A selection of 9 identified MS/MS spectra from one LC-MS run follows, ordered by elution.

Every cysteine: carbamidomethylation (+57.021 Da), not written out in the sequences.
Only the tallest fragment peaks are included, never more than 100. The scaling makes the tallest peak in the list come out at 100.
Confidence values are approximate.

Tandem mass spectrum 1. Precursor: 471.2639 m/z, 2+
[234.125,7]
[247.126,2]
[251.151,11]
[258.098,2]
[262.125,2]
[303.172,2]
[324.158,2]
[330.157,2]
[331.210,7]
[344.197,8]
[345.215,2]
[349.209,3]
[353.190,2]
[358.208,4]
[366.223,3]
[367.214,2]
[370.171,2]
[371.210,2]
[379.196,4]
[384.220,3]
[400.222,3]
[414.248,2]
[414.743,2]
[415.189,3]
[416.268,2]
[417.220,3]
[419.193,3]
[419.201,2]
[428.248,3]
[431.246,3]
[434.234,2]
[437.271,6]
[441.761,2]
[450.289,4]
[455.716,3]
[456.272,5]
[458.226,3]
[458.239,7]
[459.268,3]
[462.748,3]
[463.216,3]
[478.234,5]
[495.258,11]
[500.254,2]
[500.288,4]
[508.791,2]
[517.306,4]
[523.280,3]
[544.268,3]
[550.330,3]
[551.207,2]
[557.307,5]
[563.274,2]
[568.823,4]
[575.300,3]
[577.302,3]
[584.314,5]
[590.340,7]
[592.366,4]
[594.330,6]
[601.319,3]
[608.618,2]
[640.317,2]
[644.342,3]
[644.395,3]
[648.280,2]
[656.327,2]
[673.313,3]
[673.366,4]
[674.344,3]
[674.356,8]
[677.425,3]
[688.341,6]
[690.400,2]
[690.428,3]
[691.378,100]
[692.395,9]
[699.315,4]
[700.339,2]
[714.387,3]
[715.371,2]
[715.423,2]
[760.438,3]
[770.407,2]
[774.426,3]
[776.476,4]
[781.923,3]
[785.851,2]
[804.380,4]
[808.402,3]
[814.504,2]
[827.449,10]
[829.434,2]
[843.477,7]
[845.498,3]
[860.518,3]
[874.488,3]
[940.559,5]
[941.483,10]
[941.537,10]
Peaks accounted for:
495.258,y4
691.378,y6
251.151,b2
594.330,b5
478.234,y4-NH3
577.302,y5-NH3
673.366,y6-H2O
674.356,y6-NH3
462.748,parent-NH3++
344.197,internal PVF
458.239,internal PVFN
Ranking: {"IHPVFNSK": "fairly confident, 90%"}
Residues the ladder does not order: I1-H2, P3-V4, N6-K8

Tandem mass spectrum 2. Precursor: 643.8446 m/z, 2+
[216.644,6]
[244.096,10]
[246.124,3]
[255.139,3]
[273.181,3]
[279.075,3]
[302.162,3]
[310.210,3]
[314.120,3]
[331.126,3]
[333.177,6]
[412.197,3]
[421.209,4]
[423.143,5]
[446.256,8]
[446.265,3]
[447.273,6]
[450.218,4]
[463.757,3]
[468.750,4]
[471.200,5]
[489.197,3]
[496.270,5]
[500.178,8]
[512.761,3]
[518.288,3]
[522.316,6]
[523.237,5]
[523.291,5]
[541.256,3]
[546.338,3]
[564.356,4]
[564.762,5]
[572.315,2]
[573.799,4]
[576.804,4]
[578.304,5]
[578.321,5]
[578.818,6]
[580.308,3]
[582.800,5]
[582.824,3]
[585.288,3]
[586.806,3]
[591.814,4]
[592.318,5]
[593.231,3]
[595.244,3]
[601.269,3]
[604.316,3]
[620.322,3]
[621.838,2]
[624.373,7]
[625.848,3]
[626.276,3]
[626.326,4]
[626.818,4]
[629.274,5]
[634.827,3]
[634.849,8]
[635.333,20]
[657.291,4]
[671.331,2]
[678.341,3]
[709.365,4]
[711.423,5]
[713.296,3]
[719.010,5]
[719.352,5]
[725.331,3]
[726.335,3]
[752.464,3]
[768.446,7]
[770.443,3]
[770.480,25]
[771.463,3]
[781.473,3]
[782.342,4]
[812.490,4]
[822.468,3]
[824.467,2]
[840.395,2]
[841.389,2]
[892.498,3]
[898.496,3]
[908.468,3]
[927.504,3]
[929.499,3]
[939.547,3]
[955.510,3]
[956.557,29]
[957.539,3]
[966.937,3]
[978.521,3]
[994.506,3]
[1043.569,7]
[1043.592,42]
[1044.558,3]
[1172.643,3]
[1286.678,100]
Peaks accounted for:
333.177,y3
446.265,y4
770.480,y7
956.557,y8
1043.592,y9
1172.643,y10
244.096,b2
331.126,b3
421.209,b7++
624.373,y6-H2O
752.464,y7-H2O
939.547,y8-NH3
578.304,y10-NH3++
500.178,b4-NH3
725.331,b6-NH3
468.750,b8-H2O++
994.506,b9-NH3
634.827,parent-H2O++
635.333,parent-NH3++
1286.678,parent
Ranking: {"NESWKPVLGEK": "confident, 99%"}
Residues the ladder does not order: K5-V7, G9-K11

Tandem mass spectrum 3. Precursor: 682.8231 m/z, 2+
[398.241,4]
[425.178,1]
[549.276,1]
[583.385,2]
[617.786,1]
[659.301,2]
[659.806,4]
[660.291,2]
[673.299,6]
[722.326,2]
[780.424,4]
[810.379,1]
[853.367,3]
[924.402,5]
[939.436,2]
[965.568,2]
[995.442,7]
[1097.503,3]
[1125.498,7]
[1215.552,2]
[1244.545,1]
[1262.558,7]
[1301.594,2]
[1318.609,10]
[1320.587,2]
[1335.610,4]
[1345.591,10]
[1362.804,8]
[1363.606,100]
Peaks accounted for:
722.326,y6
853.367,y7
924.402,y8
995.442,y9
Ranking: {"ANALAAMNNSMTR": "fairly confident, 90%"}
Residues the ladder does not order: A1-L4, N8-R13

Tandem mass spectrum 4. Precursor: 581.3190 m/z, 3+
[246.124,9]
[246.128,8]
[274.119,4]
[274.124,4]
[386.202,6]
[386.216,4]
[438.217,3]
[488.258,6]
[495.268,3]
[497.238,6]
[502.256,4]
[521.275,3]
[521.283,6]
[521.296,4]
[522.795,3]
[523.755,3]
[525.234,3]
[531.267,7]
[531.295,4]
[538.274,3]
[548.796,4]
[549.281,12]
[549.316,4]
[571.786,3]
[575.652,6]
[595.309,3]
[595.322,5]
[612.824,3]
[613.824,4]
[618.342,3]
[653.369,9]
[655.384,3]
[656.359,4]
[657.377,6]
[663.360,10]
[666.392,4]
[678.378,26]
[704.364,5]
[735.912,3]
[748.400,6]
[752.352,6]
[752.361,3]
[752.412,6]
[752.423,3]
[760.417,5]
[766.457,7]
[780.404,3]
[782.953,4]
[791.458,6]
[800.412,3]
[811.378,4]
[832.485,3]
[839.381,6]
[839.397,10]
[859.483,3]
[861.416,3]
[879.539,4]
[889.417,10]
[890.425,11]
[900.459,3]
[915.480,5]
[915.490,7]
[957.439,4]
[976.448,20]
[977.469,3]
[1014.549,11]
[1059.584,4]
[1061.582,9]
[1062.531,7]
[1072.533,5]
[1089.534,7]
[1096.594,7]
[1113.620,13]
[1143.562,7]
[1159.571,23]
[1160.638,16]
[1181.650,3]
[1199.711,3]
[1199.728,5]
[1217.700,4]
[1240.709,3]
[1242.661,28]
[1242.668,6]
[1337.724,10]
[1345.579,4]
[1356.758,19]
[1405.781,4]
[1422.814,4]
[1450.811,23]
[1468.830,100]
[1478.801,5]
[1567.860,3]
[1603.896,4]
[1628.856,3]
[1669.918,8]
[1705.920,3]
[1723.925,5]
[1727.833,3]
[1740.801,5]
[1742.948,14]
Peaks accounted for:
495.268,y4
752.412,y6
915.480,y7
1014.549,y8
1113.620,y9
1242.661,y10
678.378,y11++
1468.830,y12
791.458,y13++
274.124,b2
1096.594,y9-NH3
548.796,y9-NH3++
612.824,y10-H2O++
1337.724,y11-H2O
1450.811,y12-H2O
782.953,y13-NH3++
246.128,a2
Ranking: {"CILLEVVYRTPKNH": "confident, 99%"}
Residues the ladder does not order: R9-T10, P11-H14

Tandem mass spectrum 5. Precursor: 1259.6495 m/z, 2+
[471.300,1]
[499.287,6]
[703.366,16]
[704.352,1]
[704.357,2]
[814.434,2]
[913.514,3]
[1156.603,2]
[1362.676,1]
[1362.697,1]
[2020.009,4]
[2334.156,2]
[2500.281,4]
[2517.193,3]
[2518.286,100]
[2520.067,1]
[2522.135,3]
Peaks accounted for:
703.366,y7
1362.697,y13
2020.009,y19
2334.156,y22
499.287,b5
814.434,b8
913.514,b9
1156.603,b11
2518.286,parent
Ranking: {"AISQVPFAVNEPVNSYVPGSSEVK": "fairly confident, 90%"}
Residues the ladder does not order: A1-I2, S3-V5, P6-A8, N10-E11, P12-V17, P18-K24

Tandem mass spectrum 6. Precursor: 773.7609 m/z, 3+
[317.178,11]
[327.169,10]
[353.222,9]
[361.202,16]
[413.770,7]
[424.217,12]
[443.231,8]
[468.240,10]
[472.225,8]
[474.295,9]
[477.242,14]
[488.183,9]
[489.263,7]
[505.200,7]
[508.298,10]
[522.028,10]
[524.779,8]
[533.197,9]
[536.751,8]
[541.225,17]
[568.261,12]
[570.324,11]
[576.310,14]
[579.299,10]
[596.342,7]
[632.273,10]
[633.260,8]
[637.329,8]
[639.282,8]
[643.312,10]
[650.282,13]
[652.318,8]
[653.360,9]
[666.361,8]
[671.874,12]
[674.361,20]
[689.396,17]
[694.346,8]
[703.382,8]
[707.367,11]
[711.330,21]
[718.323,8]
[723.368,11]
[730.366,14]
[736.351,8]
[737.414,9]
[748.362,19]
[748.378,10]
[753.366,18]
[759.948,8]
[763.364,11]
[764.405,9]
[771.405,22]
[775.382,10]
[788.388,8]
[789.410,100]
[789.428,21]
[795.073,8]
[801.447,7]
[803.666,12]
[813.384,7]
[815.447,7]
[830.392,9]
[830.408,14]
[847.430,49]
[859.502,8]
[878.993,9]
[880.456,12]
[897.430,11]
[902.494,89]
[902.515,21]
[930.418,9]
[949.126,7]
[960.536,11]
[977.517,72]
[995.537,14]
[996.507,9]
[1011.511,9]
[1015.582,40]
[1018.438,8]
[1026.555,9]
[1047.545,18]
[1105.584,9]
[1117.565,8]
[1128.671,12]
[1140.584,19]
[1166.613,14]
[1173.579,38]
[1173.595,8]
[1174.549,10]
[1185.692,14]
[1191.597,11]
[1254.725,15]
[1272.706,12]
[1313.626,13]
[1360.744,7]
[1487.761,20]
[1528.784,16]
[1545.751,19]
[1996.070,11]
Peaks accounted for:
361.202,y3
474.295,y4
789.410,y7
902.494,y8
1015.582,y9
508.298,y9++
1128.671,y10
1185.692,y11
1272.706,y12
878.993,y17++
748.362,b7
847.430,b8
1047.545,b10
1191.597,b12
771.405,y7-H2O
443.231,y8-NH3++
1254.725,y12-H2O
671.874,y13-NH3++
730.366,b7-H2O
830.408,b8-NH3
1117.565,b11-NH3
1173.595,b12-H2O
Ranking: {"IYNATGQVISSGIILNNSIDVK": "confident, 99%"}
Residues the ladder does not order: I1-T5, G6-Q7, I9-S10, N16-S18, D20-K22

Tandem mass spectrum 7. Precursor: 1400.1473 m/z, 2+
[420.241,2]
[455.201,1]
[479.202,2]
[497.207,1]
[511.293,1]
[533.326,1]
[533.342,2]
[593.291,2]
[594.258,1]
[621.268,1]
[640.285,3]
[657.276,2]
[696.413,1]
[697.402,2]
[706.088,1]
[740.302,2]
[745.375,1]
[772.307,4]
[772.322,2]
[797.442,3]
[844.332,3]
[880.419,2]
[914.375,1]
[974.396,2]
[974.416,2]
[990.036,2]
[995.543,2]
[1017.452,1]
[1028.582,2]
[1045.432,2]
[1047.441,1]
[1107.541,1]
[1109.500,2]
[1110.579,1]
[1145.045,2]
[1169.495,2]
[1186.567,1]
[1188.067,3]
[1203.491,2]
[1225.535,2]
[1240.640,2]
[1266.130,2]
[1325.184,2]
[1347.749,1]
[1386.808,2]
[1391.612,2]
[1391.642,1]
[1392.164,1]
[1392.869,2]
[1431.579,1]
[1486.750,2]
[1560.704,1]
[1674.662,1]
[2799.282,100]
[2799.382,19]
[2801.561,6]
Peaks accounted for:
420.241,y4
533.326,y5
797.442,y7
995.543,y9
1240.640,y11
1107.541,y21++
1186.567,y23++
657.276,b6
772.322,b7
974.396,b9
1045.432,b10
1203.491,b12
497.207,b4-H2O
1391.642,parent-NH3++
2799.282,parent
Ranking: {"YYTSAADAMAGTNEIMNPTTYLSVSK": "fairly confident, 90%"}
Residues the ladder does not order: Y1-T3, S4-A5, A8-M9, G11-T12, N13-I15, M16-N17, P18-T19, T20-Y21, S23-K26

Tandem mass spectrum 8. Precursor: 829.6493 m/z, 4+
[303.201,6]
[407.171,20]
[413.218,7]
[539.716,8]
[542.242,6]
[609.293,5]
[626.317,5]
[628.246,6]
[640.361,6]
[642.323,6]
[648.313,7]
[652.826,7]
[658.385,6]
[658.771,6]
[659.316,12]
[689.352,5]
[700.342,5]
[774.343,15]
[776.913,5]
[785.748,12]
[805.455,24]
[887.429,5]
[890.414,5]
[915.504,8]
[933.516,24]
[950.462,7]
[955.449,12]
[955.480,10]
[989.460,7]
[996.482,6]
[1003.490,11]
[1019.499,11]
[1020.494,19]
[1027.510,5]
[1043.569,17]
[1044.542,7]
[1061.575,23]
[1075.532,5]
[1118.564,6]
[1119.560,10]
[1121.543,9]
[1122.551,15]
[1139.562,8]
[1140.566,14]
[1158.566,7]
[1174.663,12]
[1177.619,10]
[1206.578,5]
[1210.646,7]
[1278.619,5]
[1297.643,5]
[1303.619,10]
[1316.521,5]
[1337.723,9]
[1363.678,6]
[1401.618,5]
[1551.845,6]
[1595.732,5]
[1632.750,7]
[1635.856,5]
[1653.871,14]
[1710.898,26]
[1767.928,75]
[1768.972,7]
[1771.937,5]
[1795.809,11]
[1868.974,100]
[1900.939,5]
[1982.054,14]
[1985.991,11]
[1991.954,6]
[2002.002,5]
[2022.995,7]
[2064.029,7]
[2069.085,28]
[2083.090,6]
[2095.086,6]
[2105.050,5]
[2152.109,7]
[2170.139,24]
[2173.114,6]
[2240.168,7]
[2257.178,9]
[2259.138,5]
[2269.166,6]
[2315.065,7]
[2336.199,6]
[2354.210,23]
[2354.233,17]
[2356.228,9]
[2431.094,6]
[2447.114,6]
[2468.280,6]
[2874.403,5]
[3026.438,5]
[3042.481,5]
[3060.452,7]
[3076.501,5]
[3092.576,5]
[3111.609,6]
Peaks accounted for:
659.316,y6
774.343,y7
887.429,y8
1210.646,y11
776.913,y13++
1653.871,y14
1710.898,y15
1767.928,y16
1868.974,y17
1982.054,y18
2069.085,y19
2170.139,y20
2257.178,y21
2354.210,y22
1177.619,y22++
2468.280,y23
407.171,b3
1635.856,y14-H2O
2152.109,y20-H2O
2240.168,y21-NH3
2336.199,y22-H2O
1316.521,b11-H2O
1206.578,b21-NH3++
Ranking: {"GYWYYDNPSTSLTGGTWRPLLLDACSPKP": "confident, 99%"}
Residues the ladder does not order: G1-W3, Y4-D6, W17-R18, P19-L21, A24-P29

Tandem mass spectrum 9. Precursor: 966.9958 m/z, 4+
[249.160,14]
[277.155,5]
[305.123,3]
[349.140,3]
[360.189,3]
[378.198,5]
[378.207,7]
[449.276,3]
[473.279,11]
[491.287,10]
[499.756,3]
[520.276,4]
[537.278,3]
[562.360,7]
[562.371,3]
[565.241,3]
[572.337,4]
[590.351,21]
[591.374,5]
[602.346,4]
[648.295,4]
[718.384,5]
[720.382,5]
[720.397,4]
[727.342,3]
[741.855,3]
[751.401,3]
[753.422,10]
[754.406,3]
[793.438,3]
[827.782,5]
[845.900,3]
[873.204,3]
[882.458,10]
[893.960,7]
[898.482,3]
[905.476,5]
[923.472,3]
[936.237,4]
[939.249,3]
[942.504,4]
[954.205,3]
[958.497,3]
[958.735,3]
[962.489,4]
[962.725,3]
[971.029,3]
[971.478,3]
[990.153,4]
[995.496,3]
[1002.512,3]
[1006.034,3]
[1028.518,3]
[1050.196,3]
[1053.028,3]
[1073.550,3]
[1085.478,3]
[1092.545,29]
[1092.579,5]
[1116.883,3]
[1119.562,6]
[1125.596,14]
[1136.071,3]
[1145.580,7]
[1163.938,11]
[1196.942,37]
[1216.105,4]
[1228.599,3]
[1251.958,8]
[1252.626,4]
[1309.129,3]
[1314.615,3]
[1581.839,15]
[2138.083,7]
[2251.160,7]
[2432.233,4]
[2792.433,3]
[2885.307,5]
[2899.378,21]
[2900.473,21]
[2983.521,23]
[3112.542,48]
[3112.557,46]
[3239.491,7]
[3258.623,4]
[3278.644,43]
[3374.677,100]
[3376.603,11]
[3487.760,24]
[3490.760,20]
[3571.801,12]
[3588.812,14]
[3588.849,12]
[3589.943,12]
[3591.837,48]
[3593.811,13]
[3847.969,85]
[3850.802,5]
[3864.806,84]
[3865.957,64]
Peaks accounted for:
520.276,y5
720.382,y7
1073.550,y11
537.278,y11++
718.384,y14++
905.476,y17++
2138.083,y20
2251.160,y21
2983.521,y28
3112.542,y29
1092.545,y30+++
3374.677,y31
3487.760,y32
3588.812,y33
1196.942,y33+++
277.155,b2
378.198,b3
491.287,b4
590.351,b5
753.422,b6
882.458,b7
1314.615,b11
1028.518,b18++
2792.433,b24
942.504,y10-NH3
3258.623,y30-NH3
3571.801,y33-NH3
360.189,b3-H2O
473.279,b4-H2O
572.337,b5-H2O
249.160,a2
562.360,a5
962.489,parent-H2O++++
962.725,parent-NH3++++
Ranking: {"LYTLVYESEESATKIEQALNFAYKNPAASISASQK": "fairly confident, 90%"}
Residues the ladder does not order: L1-Y2, S8-S11, A12-K14, E16-A18, L19-F21, A22-K24, N25-A28, S29-I30, S31-K35

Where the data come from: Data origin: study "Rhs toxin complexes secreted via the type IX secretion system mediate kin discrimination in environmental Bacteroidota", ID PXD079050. Source organism: Chryseobacterium nematophagum. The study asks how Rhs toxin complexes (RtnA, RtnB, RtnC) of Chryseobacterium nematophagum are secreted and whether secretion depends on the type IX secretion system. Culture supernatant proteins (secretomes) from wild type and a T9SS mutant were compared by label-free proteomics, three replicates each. Overnight culture supernatants were filtered and proteins precipitated with TCA, then digested with trypsin by FASP. Peptides were run by nanoLC on a C18 Aurora column coupled to a timsTOF HT in DDA-PASEF mode. Sample details: material: culture supernatant (secreted proteins); genotype: wild type; time: overnight culture; extract: TCA precipitation. The protein sample was treated with trypsin for digestion. Mass spectrometer used: timsTOF HT.